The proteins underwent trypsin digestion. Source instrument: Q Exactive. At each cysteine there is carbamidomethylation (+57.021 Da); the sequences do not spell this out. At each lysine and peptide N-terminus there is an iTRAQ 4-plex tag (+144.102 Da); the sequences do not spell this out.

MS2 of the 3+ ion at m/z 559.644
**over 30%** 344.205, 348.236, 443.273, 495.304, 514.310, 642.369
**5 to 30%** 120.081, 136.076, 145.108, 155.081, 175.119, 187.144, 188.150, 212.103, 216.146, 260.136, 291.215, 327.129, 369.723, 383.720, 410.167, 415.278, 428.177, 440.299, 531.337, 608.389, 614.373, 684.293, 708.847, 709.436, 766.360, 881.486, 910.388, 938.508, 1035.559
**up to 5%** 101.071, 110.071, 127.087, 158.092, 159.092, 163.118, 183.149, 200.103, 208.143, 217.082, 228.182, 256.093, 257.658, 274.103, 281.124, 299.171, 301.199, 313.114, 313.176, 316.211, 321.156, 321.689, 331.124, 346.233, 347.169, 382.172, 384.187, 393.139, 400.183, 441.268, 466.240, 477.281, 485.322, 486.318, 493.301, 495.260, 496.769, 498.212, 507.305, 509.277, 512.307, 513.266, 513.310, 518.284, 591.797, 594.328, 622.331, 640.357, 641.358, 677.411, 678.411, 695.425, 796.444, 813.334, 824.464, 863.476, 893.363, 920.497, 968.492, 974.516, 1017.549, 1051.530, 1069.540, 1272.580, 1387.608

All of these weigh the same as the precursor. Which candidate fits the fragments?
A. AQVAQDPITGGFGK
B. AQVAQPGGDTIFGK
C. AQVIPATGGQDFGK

B - AQVAQPGGDTIFGK. In terms of matched b and y ions, the counts are 10 for A, 18 for B and 6 for C.

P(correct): 99%
What each peak is:
101.071 → Q immonium
120.081 → F immonium
127.087 → internal-PG-CO
145.108 → whole tag
155.081 → internal-PG
188.150 → a1+
200.103 → internal-AQ
212.103 → internal-PGG
216.146 → b1+
217.082 → internal-DT
256.093 → internal-GDT-H2O
274.103 → internal-GDT
291.215 → y1+
299.171 → internal-QVA
316.211 → a2+
327.129 → internal-PGGD
331.124 → internal-GGDT
344.205 → b2+
348.236 → y2+
415.278 → a3+
428.177 → internal-PGGDT
443.273 → b3+
486.318 → a4+
495.304 → y3+
509.277 → y9-H2O++
514.310 → b4+
518.284 → y9++
608.389 → y4+
614.373 → a5+
642.369 → b5+
709.436 → y5+
796.444 → b7+
824.464 → y6+
863.476 → y7-H2O+
881.486 → y7+
920.497 → y8-H2O+
938.508 → y8+
968.492 → b9+
1017.549 → y9-H2O+
1035.559 → y9+
1051.530 → b10-H2O+
1069.540 → b10+